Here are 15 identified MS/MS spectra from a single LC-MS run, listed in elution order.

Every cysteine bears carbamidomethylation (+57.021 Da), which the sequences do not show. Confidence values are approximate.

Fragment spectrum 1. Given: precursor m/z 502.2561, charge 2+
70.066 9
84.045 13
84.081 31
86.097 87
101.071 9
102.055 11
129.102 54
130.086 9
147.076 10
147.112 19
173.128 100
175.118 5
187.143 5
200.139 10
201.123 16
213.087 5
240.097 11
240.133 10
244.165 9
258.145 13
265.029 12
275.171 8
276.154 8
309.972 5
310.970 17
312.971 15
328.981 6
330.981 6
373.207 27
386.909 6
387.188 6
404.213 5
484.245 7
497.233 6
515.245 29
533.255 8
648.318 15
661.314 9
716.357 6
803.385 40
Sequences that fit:
- SISSQQPEK (99%)
PTMs: none
Monoisotopic mass: 1002.4982 Da
Order taken from the database: S1-I2, S4-Q6
Labelled peaks: y(1) 147.112; y(2) 276.154; y(3) 373.207; y(6) 716.357; y(7) 803.385; b(2) 201.123; y(1)-H2O 129.102; y(1)-NH3 130.086; y(2)-H2O 258.145; a(2) 173.128; immonium P 70.066; immonium E-H2O 84.045; immonium K-NH3 84.081; immonium L/I 86.097; immonium Q 101.071; immonium E 102.055

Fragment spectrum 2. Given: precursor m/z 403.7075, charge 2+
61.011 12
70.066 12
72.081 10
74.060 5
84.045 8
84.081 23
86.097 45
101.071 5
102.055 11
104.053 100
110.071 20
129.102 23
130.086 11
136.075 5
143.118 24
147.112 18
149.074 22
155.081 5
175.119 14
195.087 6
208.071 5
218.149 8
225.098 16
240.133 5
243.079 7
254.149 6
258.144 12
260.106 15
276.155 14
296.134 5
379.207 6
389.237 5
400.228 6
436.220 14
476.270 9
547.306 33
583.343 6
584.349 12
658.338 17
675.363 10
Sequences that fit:
- MQASIEK (99%)
PTMs: none
Monoisotopic mass: 805.4004 Da
Order taken from the database: none
Labelled peaks: y(1) 147.112; y(2) 276.155; y(3) 389.237; y(4) 476.270; y(5) 547.306; y(6) 675.363; b(2) 260.106; y(1)-H2O 129.102; y(1)-NH3 130.086; y(2)-H2O 258.144; y(6)-NH3 658.338; b(2)-NH3 243.079; immonium E-H2O 84.045; immonium K-NH3 84.081; immonium L/I 86.097; immonium Q 101.071; immonium E 102.055; immonium M 104.053

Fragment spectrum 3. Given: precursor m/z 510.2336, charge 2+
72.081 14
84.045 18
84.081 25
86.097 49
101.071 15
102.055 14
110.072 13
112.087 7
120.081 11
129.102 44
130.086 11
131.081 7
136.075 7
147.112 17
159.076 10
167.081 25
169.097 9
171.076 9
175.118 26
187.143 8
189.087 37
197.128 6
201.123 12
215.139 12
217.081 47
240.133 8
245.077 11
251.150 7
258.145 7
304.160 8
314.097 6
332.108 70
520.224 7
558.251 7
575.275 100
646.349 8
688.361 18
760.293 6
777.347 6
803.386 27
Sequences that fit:
- SEDLPSSER (99%)
PTMs: none
Monoisotopic mass: 1018.4567 Da
Order taken from the database: S1-E2, P5-S7
Labelled peaks: y(1) 175.118; y(2) 304.160; y(5) 575.275; y(6) 688.361; y(7) 803.386; b(2) 217.081; b(3) 332.108; y(5)-NH3 558.251; b(3)-H2O 314.097; a(2) 189.087; internal-ED 245.077; immonium E-H2O 84.045; immonium L/I 86.097; immonium E 102.055; immonium R-NH3 112.087

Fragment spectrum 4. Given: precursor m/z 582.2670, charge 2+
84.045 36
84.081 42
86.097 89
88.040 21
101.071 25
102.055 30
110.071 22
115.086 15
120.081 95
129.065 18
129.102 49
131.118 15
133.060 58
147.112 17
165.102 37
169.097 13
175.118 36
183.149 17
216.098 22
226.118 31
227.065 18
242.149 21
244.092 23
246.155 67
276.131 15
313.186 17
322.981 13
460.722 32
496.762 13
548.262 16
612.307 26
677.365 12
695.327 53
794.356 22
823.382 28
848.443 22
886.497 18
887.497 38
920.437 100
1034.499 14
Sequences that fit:
- DQPQFQNMR (99%)
PTMs: none
Monoisotopic mass: 1162.5189 Da
Order taken from the database: D1-Q2, Q6-M8
Labelled peaks: y(1) 175.118; y(4) 548.262; y(5) 695.327; y(6) 823.382; y(7) 920.437; y(7)++ 460.722; b(2) 244.092; b(2)-NH3 227.065; a(1) 88.040; a(2) 216.098; immonium Q-NH3 84.045; immonium Q 101.071; immonium F 120.081

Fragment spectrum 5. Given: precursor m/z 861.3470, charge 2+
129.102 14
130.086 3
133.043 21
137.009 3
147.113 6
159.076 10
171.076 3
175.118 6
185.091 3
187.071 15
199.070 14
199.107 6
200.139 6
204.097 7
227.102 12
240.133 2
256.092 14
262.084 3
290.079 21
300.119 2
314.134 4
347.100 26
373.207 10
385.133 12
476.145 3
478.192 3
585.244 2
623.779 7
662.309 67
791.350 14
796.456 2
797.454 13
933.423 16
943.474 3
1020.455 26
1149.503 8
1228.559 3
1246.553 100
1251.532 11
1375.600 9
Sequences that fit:
- DACEPESAAEPCMVR (99%)
PTMs: only the fixed ones
Monoisotopic mass: 1720.6855 Da
Order taken from the database: D1-A2, P11-V14
Labelled peaks: y(1) 175.118; y(5) 662.309; y(6) 791.350; y(8) 933.423; y(9) 1020.455; y(10) 1149.503; y(11) 1246.553; y(11)++ 623.779; y(12) 1375.600; b(2) 187.071; b(3) 347.100; b(4) 476.145; a(2) 159.076; internal-EP-CO 199.107; internal-EP 227.102; internal-CE-CO 262.084; internal-CE 290.079; internal-PES 314.134; immonium C(cam) 133.043

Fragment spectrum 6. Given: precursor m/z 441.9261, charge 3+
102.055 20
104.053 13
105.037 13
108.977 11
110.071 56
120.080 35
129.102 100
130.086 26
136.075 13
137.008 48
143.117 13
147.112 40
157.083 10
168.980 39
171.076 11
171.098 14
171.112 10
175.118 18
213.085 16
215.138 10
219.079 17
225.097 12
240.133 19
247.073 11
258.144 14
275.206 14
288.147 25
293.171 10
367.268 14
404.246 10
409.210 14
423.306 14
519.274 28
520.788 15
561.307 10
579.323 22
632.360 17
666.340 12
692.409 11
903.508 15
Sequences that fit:
- LGIHSALLDEKK (99%)
PTMs: none
Monoisotopic mass: 1322.7558 Da
Order taken from the database: L1-G2, S5-A6
Labelled peaks: y(1) 147.112; y(2) 275.206; y(3) 404.246; y(4) 519.274; y(5) 632.360; y(8) 903.508; y(9)++ 520.788; b(2) 171.112; b(6) 579.323; b(7) 692.409; y(1)-H2O 129.102; y(1)-NH3 130.086; b(6)-H2O 561.307; a(2) 143.117; immonium E 102.055; immonium H 110.071

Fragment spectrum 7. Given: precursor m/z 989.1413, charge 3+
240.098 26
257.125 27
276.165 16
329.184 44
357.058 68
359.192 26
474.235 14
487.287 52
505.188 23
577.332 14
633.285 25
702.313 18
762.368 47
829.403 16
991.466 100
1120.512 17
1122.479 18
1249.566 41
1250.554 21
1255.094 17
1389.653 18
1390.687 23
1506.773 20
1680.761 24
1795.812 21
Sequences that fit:
- SLQQTSGPATAKDGFNIEEPYEDKPDK (90%)
PTMs: none
Monoisotopic mass: 2964.3989 Da
Order taken from the database: S1-Q3, T5-K12, G14-I17, P20-D23, P25-K27
Labelled peaks: y(3) 359.192; y(4) 487.287; y(8) 991.466; y(9) 1120.512; y(10) 1249.566; y(14) 1680.761; y(15) 1795.812; y(23)++ 1255.094; b(3) 329.184; internal-QQ 257.125; internal-PYEDK 633.285

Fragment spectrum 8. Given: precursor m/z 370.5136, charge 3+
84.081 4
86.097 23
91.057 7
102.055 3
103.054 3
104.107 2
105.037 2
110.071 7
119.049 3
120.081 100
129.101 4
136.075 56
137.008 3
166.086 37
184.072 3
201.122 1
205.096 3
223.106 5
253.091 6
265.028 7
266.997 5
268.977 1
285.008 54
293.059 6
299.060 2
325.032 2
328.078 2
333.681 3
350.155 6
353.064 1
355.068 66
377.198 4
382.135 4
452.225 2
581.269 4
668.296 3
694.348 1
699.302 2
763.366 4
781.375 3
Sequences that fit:
- AKHDELSYF (99%)
PTMs: none
Monoisotopic mass: 1108.5189 Da
Order taken from the database: A1-D4
Labelled peaks: y(1) 166.086; b(4) 452.225; b(5) 581.269; b(6) 694.348; b(7) 781.375; b(7)-H2O 763.366; internal-LS 201.122; internal-HD 253.091; internal-HDE 382.135; immonium K-NH3 84.081; immonium L/I 86.097; immonium E 102.055; immonium H 110.071; immonium F 120.081; immonium Y 136.075

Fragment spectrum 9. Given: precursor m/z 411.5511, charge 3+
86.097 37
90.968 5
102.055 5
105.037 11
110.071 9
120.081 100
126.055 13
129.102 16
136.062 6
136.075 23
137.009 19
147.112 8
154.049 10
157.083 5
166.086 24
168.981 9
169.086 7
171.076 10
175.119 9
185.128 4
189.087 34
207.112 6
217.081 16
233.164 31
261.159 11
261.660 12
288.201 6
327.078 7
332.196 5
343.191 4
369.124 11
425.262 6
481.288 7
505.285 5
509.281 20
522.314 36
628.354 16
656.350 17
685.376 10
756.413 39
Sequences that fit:
- SEFIAYPHLR (99%)
PTMs: none
Monoisotopic mass: 1231.6350 Da
Order taken from the database: S1-E2, F3-I4
Labelled peaks: y(1) 175.119; y(2) 288.201; y(3) 425.262; y(4) 522.314; y(4)++ 261.660; y(5) 685.376; y(5)++ 343.191; y(6) 756.413; b(2) 217.081; y(4)-NH3 505.285; a(2) 189.087; internal-IA 185.128; internal-FI-CO 233.164; internal-FI 261.159; internal-FIA 332.196; immonium L/I 86.097; immonium E 102.055; immonium H 110.071; immonium F 120.081; immonium Y 136.075

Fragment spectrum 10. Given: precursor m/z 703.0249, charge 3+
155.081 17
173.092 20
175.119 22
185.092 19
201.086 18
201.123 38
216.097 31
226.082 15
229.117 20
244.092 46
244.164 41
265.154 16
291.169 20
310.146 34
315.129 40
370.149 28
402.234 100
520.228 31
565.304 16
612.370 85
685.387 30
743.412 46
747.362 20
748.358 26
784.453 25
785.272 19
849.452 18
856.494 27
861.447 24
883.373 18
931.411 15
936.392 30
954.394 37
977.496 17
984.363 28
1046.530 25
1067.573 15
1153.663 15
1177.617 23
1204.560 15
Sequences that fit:
- ASNSQHGNSAPSLLMPLPGTK (90%)
PTMs: none
Monoisotopic mass: 2106.0528 Da
Order taken from the database: A1-S9, P11-L13, P16-L17, P18-K21
Labelled peaks: y(4) 402.234; y(6) 612.370; y(7) 743.412; y(8) 856.494; y(11) 1153.663; b(9) 883.373; b(10) 954.394; b(15)++ 748.358; b(10)-H2O 936.392

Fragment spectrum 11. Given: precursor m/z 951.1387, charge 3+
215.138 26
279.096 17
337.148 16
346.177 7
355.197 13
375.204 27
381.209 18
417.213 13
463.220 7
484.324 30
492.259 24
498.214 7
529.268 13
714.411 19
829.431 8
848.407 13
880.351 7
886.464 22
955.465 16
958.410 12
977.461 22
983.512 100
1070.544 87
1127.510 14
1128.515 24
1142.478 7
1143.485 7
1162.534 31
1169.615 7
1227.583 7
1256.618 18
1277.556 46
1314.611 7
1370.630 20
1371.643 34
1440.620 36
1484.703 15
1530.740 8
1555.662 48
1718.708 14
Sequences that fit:
- TLSAEGPDALGPNVDGTSVSPGDTEPVIR (90%)
PTMs: none
Monoisotopic mass: 2850.3883 Da
Order taken from the database: T1-L2, S3-L10, G11-S18, T24-E25, P26-R29
Labelled peaks: y(4) 484.324; y(6) 714.411; y(7) 829.431; y(8) 886.464; y(9) 983.512; y(9)++ 492.259; y(10) 1070.544; y(11) 1169.615; b(2) 215.138; b(10) 955.465; b(4)-H2O 355.197

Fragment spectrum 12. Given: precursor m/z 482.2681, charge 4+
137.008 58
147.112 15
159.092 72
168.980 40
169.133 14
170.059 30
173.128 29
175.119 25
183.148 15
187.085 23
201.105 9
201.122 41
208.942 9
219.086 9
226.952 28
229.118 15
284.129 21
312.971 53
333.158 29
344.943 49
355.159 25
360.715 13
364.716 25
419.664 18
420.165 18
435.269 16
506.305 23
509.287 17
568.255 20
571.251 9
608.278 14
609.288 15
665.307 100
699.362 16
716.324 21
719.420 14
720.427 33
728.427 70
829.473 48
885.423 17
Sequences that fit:
- WKPVGMADLVTPEQVKK (90%)
PTMs: none
Monoisotopic mass: 1925.0445 Da
Order taken from the database: W1-M6, A7-D8, L9-V10, P12-K16
Labelled peaks: y(1) 147.112; y(6) 728.427; y(6)++ 364.716; y(7) 829.473; b(6) 699.362; b(8) 885.423; internal-PEQ 355.159; internal-PVGMAD 571.251; immonium W 159.092

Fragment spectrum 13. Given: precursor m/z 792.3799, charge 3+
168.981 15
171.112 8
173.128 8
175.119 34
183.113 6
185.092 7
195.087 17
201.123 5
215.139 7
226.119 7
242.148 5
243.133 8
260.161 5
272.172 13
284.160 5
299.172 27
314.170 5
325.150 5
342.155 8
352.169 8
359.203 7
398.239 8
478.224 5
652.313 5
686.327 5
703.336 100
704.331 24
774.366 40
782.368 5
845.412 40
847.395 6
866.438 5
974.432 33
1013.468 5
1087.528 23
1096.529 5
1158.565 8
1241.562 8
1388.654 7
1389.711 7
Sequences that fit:
- GLQVQEGTMSWALEAAPQTSDR (90%)
PTMs: none
Monoisotopic mass: 2374.1223 Da
Order taken from the database: G1-L2, Q5-W11, L13-E14, P17-Q18, T19-D21
Labelled peaks: y(1) 175.119; y(4) 478.224; y(6) 703.336; y(6)++ 352.169; y(7) 774.366; y(8) 845.412; y(10) 1087.528; y(11) 1158.565; b(2) 171.112; b(3) 299.172; b(4) 398.239; b(10)-H2O 1013.468; internal-LE-CO 215.139; internal-PQ 226.119; internal-LQ 242.148; internal-LE 243.133; internal-ALE 314.170

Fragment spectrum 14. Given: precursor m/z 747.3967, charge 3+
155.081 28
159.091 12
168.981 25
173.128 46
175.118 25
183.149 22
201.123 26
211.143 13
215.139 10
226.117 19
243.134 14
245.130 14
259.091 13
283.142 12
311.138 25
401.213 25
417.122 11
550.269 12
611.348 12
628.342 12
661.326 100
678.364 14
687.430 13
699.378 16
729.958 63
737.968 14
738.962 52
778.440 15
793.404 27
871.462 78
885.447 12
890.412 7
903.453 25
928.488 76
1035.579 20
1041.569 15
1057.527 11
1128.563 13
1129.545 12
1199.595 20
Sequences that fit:
- LGAGAAGLYEPGAALGPLPYPER (90%)
PTMs: none
Monoisotopic mass: 2239.1637 Da
Order taken from the database: L1-L8, Y9-E10, P11-G12, P17-L18, P19-Y20, P21-E22
Labelled peaks: y(1) 175.118; y(3) 401.213; y(5) 661.326; y(7) 871.462; y(8) 928.488; y(9) 1041.569; b(8) 611.348; b(10) 903.453; b(12) 1057.527; b(13) 1128.563; b(14) 1199.595; b(10)-H2O 885.447; internal-PG 155.081; internal-PL-CO 183.149; internal-PL 211.143; internal-PGA 226.117

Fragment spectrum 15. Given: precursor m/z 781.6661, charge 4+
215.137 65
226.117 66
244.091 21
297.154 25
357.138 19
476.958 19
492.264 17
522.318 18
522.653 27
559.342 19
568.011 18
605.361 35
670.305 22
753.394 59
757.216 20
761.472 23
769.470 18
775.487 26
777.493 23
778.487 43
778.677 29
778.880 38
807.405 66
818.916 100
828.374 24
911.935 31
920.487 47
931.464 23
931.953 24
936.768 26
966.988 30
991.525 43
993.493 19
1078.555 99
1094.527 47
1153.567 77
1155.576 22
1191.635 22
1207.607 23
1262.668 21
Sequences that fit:
- KVADALTLAVGHVDDMPQALSALSDLHAHK (90%)
PTMs: none
Monoisotopic mass: 3122.6183 Da
Order taken from the database: K1-D15, P17-Q18, S24-L26, H27-K30
Labelled peaks: y(4) 492.264; y(7) 807.405; y(8) 920.487; y(9) 991.525; y(10) 1078.555; y(11) 1191.635; y(12) 1262.668; b(15)++ 753.394; b(16)++ 818.916; b(18)++ 931.464; b(19)++ 966.988; internal-LT 215.137; internal-PQ 226.117; internal-PQA 297.154

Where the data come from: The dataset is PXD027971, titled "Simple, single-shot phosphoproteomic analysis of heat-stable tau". The study's record names Macaca mulatta and Rattus norvegicus. Experimental condition: material: dorsolateral prefrontal cortex; time: 15.5 years of age; age group: young; extract: heat-stable fraction, total lysate (unenriched). The protease used was trypsin. The measurements were made on Q Exactive.